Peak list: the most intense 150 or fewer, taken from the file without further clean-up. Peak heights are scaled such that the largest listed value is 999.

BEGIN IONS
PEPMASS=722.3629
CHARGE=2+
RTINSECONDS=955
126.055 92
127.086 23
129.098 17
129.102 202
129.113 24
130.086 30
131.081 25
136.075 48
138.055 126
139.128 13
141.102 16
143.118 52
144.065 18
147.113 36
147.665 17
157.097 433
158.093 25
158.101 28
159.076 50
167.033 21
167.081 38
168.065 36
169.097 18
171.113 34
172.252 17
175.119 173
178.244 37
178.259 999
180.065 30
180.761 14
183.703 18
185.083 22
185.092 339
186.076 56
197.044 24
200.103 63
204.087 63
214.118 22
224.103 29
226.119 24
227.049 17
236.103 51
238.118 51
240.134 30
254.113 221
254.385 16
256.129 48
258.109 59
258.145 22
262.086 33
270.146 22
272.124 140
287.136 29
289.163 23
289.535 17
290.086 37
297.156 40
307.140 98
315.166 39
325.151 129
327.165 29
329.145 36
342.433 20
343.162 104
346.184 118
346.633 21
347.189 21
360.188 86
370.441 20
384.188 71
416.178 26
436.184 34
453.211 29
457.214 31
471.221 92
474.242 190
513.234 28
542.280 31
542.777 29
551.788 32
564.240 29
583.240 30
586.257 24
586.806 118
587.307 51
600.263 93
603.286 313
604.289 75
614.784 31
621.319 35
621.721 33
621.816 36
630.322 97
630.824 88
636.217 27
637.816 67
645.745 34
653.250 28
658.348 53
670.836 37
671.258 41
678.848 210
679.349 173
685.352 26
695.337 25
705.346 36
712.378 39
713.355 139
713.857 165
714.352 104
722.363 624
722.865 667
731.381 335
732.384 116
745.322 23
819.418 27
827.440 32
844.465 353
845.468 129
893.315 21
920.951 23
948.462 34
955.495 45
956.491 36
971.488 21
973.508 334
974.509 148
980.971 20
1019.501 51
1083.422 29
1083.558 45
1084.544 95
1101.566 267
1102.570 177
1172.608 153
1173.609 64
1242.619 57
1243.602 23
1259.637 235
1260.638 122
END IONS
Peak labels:
* 175.119 = y1
* 289.163 = y2
* 346.184 = y3
* 474.242 = y4
* 603.286 = y5
* 731.381 = y6
* 844.465 = y7
* 973.508 = y8
* 1101.566 = y9
* 1172.608 = y10
* 586.806 = y10²⁺
* 1259.637 = y11
* 630.322 = y11²⁺
* 678.848 = y12²⁺
* 185.092 = b2
* 272.124 = b3
* 343.162 = b4
* 471.221 = b5
* 600.263 = b6
* 158.093 = y1-NH3
* 457.214 = y4-NH3
* 586.257 = y5-NH3
* 827.440 = y7-NH3
* 955.495 = y8-H2O
* 1083.558 = y9-H2O
* 1084.544 = y9-NH3
* 542.280 = y9-H2O²⁺
* 1242.619 = y11-NH3
* 621.319 = y11-H2O²⁺
* 167.081 = b2-H2O
* 254.113 = b3-H2O
* 325.151 = b4-H2O
* 453.211 = b5-H2O
* 583.240 = b6-NH3
* 695.337 = b7-H2O
* 157.097 = a2
* 315.166 = a4
* 713.857 = p-NH3²⁺
* 722.363 = p²⁺
* 131.081 = SA-CO internal
* 159.076 = SA internal
* 200.103 = AQ internal
* 238.118 = PSA-H2O internal
* 240.134 = KE-H2O internal
* 256.129 = PSA internal
* 258.109 = QE internal
* 258.145 = KE internal
* 287.136 = SAQ internal
* 329.145 = AQE internal
* 384.188 = PSAQ internal
* 416.178 = SAQE internal
* 513.234 = PSAQE internal
* 129.113 = imm. R
* 158.101 = a2 iso1
* 347.189 = y3 iso1
* 542.777 = y9-H2O²⁺ iso1
* 587.307 = y10²⁺ iso1
* 604.289 = y5 iso1
* 621.816 = y11-H2O²⁺ iso1
* 630.824 = y11²⁺ iso1
* 679.349 = y12²⁺ iso1
* 714.352 = p-NH3²⁺ iso1
* 722.865 = p²⁺ iso1
* 732.384 = y6 iso1
* 845.468 = y7 iso1
* 956.491 = y8-H2O iso1
* 974.509 = y8 iso1
* 1102.570 = y9 iso1
* 1173.609 = y10 iso1
* 1260.638 = y11 iso1
Match: SPSAQELKEQGNR
Conf.: confident
Mods: none | Chemical formula: C58H98N20O23 | Precursor error: -0.1 ppm | Share of listed intensity explained: 70% | Bond coverage: 12 of 12 | Taxon: Homo sapiens | Neutral mass: 1442.711 Da | Residues whose order the peaks leave open: none

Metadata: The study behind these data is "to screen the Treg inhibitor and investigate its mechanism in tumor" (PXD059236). The biological source of the sample is Homo sapiens. The sample: strain: HEK293T expressing RUNX1-Clu-Myc; genotype: overexpression of RUNX1-Clu-Myc; treatment: MG132 then Lanatoside C; dose: MG132 5 µM; time: MG132 1 h, then Lanatoside C 6 h. The proteins were cleaved with trypsin. Instrument and fragmentation method: Orbitrap Fusion Lumos, HCD.